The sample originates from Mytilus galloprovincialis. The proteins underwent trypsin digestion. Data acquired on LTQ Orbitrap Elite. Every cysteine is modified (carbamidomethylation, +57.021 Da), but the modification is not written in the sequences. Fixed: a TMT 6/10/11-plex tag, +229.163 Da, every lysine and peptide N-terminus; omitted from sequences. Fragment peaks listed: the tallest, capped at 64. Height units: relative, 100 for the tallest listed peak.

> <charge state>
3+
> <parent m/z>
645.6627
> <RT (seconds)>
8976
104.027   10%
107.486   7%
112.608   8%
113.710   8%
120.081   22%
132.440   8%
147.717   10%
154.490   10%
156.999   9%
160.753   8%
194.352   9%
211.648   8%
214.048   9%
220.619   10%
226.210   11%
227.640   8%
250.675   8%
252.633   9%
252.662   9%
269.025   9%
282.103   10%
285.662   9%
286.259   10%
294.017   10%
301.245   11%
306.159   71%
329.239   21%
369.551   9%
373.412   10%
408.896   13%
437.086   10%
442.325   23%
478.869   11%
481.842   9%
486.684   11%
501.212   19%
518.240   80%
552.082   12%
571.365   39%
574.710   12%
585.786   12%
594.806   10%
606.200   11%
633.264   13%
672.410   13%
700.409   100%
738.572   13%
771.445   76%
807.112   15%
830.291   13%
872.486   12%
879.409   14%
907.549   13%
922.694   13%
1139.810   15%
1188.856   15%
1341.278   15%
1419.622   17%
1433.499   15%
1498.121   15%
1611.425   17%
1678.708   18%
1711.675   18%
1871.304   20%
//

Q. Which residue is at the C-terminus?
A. R, arginine.

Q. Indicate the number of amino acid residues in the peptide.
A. Length: 15 residues.

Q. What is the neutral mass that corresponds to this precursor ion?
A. 1933.966 Da. Working: subtract the proton mass 1.00728 from the m/z, then multiply by 3.

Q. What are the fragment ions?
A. 306.159 y2 +MR, 518.240 y4 +PD, 633.264 y5 +D, 879.409 y7 +FV, 329.239 b1 +V, 442.325 b2 +I, 571.365 b3 +E, 700.409 b4 +E, 771.445 b5 +A, 501.212 y4-NH3, 301.245 a1, 672.410 a4, 120.081 imm(F)

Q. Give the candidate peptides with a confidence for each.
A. VIEEAPSTFVDPDMR
P(correct): 0.99

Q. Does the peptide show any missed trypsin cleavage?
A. No missed cleavages.

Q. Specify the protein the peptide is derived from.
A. Propionyl-CoA carboxylase alpha chain, mitochondrial (MGAL_10B025747, A0A8B6EHM7), residues 478 to 492 (shared; other genes: 1).

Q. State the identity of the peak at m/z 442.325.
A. m/z 442.325, ion b2, the first 2 residues (VI), charge 1+.